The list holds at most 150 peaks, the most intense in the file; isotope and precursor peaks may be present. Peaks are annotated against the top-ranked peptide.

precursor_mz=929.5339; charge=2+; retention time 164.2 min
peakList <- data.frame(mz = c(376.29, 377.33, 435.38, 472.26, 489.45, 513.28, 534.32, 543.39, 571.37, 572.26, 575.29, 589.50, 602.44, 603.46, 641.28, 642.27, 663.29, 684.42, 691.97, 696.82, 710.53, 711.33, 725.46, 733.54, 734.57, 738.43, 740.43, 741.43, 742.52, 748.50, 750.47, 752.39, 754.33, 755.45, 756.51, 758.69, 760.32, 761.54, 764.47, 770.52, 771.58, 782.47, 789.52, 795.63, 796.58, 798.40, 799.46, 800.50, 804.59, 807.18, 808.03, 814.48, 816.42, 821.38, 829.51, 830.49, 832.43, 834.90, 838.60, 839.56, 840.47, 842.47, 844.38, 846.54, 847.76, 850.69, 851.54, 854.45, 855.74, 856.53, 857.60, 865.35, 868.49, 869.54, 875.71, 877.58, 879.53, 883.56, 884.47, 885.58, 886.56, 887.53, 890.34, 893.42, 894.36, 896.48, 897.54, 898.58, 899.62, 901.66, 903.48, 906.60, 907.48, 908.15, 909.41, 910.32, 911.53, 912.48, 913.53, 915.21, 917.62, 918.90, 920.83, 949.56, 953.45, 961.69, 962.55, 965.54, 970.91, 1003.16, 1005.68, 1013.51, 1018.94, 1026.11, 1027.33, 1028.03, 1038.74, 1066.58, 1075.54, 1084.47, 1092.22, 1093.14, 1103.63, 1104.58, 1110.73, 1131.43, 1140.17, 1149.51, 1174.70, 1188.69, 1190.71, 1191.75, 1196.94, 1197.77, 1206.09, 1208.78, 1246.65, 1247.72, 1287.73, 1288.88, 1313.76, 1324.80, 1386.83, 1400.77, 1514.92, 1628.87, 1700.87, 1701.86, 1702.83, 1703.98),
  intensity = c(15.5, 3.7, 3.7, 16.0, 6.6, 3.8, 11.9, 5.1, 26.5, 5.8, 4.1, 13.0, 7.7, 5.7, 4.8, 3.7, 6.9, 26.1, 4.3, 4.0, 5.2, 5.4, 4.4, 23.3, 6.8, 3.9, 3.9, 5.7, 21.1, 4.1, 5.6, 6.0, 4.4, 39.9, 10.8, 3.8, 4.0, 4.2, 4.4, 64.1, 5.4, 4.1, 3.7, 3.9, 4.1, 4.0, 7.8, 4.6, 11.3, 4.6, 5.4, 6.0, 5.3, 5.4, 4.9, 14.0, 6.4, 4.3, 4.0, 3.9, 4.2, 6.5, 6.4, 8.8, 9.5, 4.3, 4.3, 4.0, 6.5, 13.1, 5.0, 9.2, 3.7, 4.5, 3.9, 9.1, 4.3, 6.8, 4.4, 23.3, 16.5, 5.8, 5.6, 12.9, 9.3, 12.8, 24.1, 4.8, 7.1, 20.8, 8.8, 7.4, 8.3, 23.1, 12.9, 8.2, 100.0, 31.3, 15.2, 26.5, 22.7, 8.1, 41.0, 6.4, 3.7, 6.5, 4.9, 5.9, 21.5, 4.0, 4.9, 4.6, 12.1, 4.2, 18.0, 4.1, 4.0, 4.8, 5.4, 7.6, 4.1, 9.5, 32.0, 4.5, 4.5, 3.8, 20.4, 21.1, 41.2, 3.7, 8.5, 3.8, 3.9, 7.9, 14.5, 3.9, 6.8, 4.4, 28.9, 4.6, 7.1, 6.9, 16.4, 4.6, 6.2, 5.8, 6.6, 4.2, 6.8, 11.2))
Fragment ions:
b2: 472.26
y4: 534.32
a3: 543.39
b3: 571.37
b3 M+1: 572.26
y5: 663.29
b4: 684.42
b5-NH3: 738.43
b5: 755.45
b5 M+1: 756.51
y7: 893.42
y7 M+1: 894.36
parent-H2O++: 920.83
b7: 965.54
b8: 1066.58
y9: 1103.63
y9 M+1: 1104.58
y10: 1174.70
y11: 1287.73
y11 M+1: 1288.88
b10: 1324.80
y12: 1386.83
y13: 1514.92
Proposed peptides:
* [+229.1629]-NQVIAPLTEELVFR (confidence 99%)
PTMs: a TMT 6/10/11-plex tag on the N-terminus
Theoretical neutral mass: 1857.0563 Da
Precursor error: -1.6 ppm
Share of listed intensity explained: 24%
Backbone bonds with an ion: 9 of 13
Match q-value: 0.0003
Organism: Mus musculus

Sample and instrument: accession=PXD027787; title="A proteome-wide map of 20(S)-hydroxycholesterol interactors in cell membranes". Sample source (organism): Mus musculus. Experimental condition: strain: NIH3T3; material: cell lysate; extract: biotinylated 20(S)-hydroxycholesterol probe pulldown; method: TMT6plex labelling, real-time search. Proteolytic enzyme: trypsin. How were the ions fragmented? By CID. Low-resolution MS/MS; allow 0.5 m/z on fragment masses.